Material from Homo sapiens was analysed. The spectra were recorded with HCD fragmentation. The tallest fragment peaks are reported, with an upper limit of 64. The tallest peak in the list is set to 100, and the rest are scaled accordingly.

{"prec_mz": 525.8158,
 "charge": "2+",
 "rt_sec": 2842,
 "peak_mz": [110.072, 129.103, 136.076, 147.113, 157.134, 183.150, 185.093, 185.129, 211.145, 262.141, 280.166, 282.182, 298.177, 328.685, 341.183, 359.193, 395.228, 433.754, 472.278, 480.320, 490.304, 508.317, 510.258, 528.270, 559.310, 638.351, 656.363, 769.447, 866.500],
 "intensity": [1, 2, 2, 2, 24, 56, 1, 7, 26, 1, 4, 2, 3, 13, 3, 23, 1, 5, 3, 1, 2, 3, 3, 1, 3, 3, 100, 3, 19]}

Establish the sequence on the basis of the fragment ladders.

The precursor is at m/z 525.8158, its charge is 2+, and its neutral mass is 1049.617 Da.

y series | from C-terminus | start H2O + H+ (19.018):
y1 147.113: +128.095 = K
y2 262.141: +115.028 = D
y3 359.193: +97.052 = P
y4 472.278: +113.085 = L/I
y5 559.310: +87.032 = S
y6 656.363: +97.053 = P
y7 769.447: +113.084 = L/I
y8 866.500: +97.053 = P
Difference between MH+ and the last y ion: 184.12 = perhaps A + L/I (order unknown)

b series, read from the N-terminus, starting from a proton (1.007):
b2 185.129: +184.122 = perhaps A + L/I (order unknown)
b3 282.182: +97.053 = P

Putting the steps together: [184.122]PLPSLPDK. This is not a full sequence. Leu and Ile weigh the same, so both are written L.

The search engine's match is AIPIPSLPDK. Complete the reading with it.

AI weighs 184.121, for the gap of 184.122.
The peptide's calculated mass is 1049.612 Da.

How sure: high, 99%
Ion assignments: 129.103 -> y1-H2O, 147.113 -> y1, 157.134 -> a2, 183.150 -> int IP-CO, 185.093 -> int PS, 185.129 -> b2, 211.145 -> int IP, 262.141 -> y2, 280.166 -> int IPS-H2O, 282.182 -> b3, 298.177 -> int IPS, 328.685 -> y6^2+, 341.183 -> y3-H2O, 359.193 -> y3, 395.228 -> int PIPS, 433.754 -> y8^2+, 472.278 -> y4, 508.317 -> int PIPSL, 510.258 -> int PSLPD, 559.310 -> y5, 638.351 -> y6-H2O, 656.363 -> y6, 769.447 -> y7, 866.500 -> y8